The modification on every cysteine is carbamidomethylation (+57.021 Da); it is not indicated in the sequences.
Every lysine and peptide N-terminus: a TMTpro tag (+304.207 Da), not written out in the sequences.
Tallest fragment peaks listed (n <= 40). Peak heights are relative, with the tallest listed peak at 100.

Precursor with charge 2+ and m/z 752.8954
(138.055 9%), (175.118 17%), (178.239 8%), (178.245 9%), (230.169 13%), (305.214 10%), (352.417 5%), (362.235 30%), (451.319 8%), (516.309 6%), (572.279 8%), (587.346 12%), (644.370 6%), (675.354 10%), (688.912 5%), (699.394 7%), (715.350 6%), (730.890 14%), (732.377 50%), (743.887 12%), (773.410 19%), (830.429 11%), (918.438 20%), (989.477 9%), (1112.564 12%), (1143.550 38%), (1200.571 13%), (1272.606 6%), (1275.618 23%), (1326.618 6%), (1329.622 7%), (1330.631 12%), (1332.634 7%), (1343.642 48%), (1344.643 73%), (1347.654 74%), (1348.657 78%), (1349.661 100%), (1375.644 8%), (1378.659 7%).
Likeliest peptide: GPGAGEGPGGAFAR [99%]
Elemental formula: C59[13C]7H102N18[15N]2O20
Precursor mass error: +0.5 ppm
Backbone bonds with an ion: 8 of 13
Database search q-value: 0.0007
Fragment matches: 175.118 y1 +R, 675.354 y7, 732.377 y8 +G, 918.438 y10 +GE, 989.477 y11 +A, 1143.550 y13 +PG, 572.279 y13^2+, 362.235 b1 +G, 516.309 b3 +PG, 587.346 b4 +A, 644.370 b5 +G, 773.410 b6 +E, 830.429 b7 +G, 1112.564 b11, 715.350 y8-NH3, 743.887 p-H2O^2+, 305.214 whole tag

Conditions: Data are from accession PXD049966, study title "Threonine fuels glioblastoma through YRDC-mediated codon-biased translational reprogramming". In terms of species, the sample is from Homo sapiens. Sample details: strain: GSC456; material: glioblastoma stem cells; health: glioblastoma; fraction: 04. Proteins were digested with trypsin. The instrument was Orbitrap Fusion Lumos, and the fragmentation method was HCD.